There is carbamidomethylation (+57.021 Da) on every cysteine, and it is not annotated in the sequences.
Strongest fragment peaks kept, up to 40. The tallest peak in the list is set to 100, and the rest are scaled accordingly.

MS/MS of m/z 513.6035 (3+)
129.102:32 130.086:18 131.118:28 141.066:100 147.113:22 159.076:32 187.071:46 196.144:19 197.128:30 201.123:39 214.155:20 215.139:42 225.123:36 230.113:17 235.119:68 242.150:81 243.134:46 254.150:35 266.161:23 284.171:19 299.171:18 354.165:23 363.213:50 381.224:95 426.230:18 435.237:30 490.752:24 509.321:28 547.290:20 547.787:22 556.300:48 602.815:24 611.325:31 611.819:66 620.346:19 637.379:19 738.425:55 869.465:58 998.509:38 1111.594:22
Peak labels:
m/z 381.224: y3
m/z 242.150: LQ internal
m/z 235.119: PH internal
m/z 611.819: y10-17^2
m/z 869.465: y7
m/z 738.425: y6
m/z 363.213: y3-18
m/z 556.300: y9^2
m/z 243.134: LE internal
m/z 187.071: b2
m/z 215.139: LE-28 internal
m/z 998.509: y8
m/z 225.123: LE-18 internal
m/z 159.076: a2
m/z 129.102: y1-18
m/z 611.325: y10-18^2
m/z 435.237: y7^2
m/z 509.321: y4
m/z 490.752: y8-18^2
m/z 266.161: y2-18
m/z 1111.594: y9
m/z 547.787: y9-17^2
m/z 147.113: y1
m/z 547.290: y9-18^2
m/z 214.155: LQ-28 internal
m/z 620.346: y5-17
m/z 284.171: y2
m/z 637.379: y5
m/z 426.230: y7-18^2
m/z 130.086: y1-17
m/z 230.113: TQ internal
Best candidate: ADLQLEMTQKPHK
Match probability: 99%
PTMs: none
Chemical formula: C66H111N19O21S
Monoisotopic mass: 1537.7923 Da
Matched intensity: 78%
Bonds covered: 10 of 12
Precursor neutral mass: 1537.789 Da

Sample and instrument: Source species: Homo sapiens. Fragmentation method: HCD.